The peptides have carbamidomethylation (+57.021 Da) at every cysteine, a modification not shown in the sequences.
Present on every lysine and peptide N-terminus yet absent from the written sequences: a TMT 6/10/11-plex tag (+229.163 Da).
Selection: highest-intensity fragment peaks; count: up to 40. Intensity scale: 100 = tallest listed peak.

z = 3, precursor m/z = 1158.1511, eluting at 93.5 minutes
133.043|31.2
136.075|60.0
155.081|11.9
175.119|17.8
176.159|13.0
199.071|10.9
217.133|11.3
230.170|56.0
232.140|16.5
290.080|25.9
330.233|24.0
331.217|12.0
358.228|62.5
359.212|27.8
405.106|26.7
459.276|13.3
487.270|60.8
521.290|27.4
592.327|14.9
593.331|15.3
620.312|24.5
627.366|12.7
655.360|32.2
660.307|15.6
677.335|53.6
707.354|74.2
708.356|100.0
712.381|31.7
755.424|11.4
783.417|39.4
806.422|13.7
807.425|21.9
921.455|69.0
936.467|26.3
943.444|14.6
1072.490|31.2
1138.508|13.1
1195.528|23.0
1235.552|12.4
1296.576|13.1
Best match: EQPAGACEYSYCEDESATGGCPFGPYQGR, 99%
Modifications: only the fixed ones; Elemental formula: C143[13C]4H211N38[15N]O53S3; Cleavages seen: 16 of 28; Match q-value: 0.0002; From protein: Patatin-like phospholipase domain-containing protein 6 (PNPLA6, Q8IY17); Protein positions: 471-499; Species: Homo sapiens; Neutral mass: 3471.431 Da; Order taken from the database: P3-A4, S10-A17, G20-C21, P22-F23, P25-Q27
Identified fragments: 133.043 C(cam) immonium; 136.075 Y immonium; 155.081 int GP; 175.119 y1; 230.170 whole tag; 232.140 y2; 290.080 int CE; 331.217 a1; 359.212 b1; 405.106 int CED; 459.276 a2; 487.270 b2; 620.312 y5; 627.366 a4; 655.360 b4; 660.307 y6-NH3; 677.335 y6; 712.381 b5; 755.424 a6; 783.417 b6; 921.455 y8; 943.444 b7; 1072.490 b8; 1138.508 y10; 1195.528 y11; 1235.552 b9; 1296.576 y12

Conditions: Source organism: Homo sapiens. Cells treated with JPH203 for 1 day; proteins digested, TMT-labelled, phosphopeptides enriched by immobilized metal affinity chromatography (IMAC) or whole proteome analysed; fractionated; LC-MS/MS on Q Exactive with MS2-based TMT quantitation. Recorded for this sample: strain: KKU-100; material: biliary tract cancer cells; extract: whole proteome. Proteins were subjected to digestion with trypsin. Run on Q Exactive.